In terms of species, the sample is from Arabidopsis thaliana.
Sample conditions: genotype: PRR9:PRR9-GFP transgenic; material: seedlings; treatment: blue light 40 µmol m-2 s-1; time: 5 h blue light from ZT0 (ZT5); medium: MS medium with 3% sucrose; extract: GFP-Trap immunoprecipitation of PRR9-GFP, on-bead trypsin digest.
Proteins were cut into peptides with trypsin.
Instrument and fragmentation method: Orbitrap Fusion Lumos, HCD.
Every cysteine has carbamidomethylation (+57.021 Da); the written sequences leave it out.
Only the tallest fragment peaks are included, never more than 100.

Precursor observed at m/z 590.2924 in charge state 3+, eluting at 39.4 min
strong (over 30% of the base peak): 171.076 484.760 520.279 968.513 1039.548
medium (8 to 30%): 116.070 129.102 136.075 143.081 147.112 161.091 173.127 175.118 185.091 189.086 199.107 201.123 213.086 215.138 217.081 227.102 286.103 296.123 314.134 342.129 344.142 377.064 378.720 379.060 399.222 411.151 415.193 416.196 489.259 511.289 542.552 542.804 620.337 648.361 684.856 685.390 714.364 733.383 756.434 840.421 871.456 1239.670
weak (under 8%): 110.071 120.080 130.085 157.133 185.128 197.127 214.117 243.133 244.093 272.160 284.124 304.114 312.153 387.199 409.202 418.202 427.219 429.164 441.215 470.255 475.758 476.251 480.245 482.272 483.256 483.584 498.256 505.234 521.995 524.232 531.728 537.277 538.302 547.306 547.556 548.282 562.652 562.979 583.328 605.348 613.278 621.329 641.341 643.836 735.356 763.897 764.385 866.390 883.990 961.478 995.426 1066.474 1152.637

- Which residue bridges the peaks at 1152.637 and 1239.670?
  Gap of 87.033 observed, consistent with residue mass 87.032 for serine (S).

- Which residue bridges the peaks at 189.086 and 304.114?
  The match is aspartate (D): gap 115.028, residue mass 115.027.

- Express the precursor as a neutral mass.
  1767.855 Da, i.e. (m/z − 1.00728) × 3.

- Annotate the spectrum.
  [(147.112, "y_1 +K"), (685.390, "y_6"), (756.434, "y_7 +A"), (378.720, "y_7 2+"), (871.456, "y_8 +D"), (968.513, "y_9 +P"), (484.760, "y_9 2+"), (1039.548, "y_10 +A"), (520.279, "y_10 2+"), (1152.637, "y_11 +I"), (1239.670, "y_12 +S"), (620.337, "y_12 2+"), (684.856, "y_13 2+ +E"), (733.383, "y_14 2+ +P"), (489.259, "y_14 3+"), (189.086, "b_2 +ST"), (304.114, "b_3 +D"), (129.102, "y_1-H2O"), (130.085, "y_1-NH3"), (475.758, "y_9-H2O 2+"), (476.251, "y_9-NH3 2+"), (171.076, "b_2-H2O"), (286.103, "b_3-H2O"), (995.426, "b_10-H2O"), (1066.474, "b_11-H2O"), (161.091, "a_2"), (157.133, "int IA-CO"), (173.127, "int SI-CO"), (185.091, "int DP-CO"), (185.128, "int IA"), (199.107, "int PT"), (201.123, "int SI"), (213.086, "int DP"), (217.081, "int TD"), (227.102, "int PE"), (272.160, "int SIA"), (284.124, "int APD"), (296.123, "int TDP-H2O"), (314.134, "int TDP"), (342.129, "int DPE"), (427.219, "int PESI"), (498.256, "int PESIA"), (537.277, "int PDAPR")]

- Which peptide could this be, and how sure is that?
  STDPESIAPDAPRPTSK
Probability correct: 0.99
Could also be: none in contention